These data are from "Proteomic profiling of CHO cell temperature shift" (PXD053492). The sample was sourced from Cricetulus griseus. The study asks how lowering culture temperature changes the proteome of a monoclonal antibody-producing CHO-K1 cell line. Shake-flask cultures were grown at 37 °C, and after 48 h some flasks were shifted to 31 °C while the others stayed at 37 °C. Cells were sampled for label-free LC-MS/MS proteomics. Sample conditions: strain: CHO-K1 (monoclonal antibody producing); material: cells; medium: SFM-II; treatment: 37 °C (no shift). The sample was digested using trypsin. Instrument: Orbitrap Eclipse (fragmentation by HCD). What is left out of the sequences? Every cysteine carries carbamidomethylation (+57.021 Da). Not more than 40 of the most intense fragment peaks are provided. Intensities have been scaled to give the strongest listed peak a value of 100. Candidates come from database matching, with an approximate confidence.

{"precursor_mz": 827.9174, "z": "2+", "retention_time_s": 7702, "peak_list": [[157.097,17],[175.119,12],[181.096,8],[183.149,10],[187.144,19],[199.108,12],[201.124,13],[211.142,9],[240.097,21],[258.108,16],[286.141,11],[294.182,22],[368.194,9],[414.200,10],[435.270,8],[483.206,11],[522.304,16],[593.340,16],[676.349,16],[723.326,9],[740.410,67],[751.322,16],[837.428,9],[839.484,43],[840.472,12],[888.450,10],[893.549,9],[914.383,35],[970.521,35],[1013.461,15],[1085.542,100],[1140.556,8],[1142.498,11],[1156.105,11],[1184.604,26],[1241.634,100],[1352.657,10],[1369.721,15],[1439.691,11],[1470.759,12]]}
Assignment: GVEQGVDMVFASFIR, 99%
Calculated mass: 1653.8185 Da | Precursor mass error: +1.1 ppm | Intensity explained: 64% | Backbone bonds with an ion: 12 of 14 | Measured neutral mass: 1653.820 Da | Peptide ends: one end was not made by the enzyme
Fragment annotation: b2 at 157.097, y1 at 175.119, internal EQ-H2O at 240.097, internal EQ at 258.108, b3 at 286.141, b4 at 414.200, y3 at 435.270, y4 at 522.304, y5 at 593.340, y12-H2O++ at 676.349, y6 at 740.410, y7 at 839.484, y8 at 970.521, y9 at 1085.542, y10 at 1184.604, y11 at 1241.634, y12-NH3 at 1352.657